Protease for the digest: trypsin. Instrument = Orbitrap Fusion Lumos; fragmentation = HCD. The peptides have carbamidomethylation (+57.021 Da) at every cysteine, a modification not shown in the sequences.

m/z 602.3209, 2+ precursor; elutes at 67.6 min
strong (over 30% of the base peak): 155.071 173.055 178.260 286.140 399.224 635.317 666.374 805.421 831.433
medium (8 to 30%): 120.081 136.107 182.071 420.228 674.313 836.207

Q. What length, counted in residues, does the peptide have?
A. Residues: 10.

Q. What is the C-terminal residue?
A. Lysine [K].

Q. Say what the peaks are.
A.
mz,ion
635.317,y5
805.421,y7
173.055,b1
286.140,b2
399.224,b3
666.374,b6

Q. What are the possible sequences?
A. [Carbamyl]-ELLAVPNNYK - fairly confident, 90%

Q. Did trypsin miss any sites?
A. Missed sites: 0.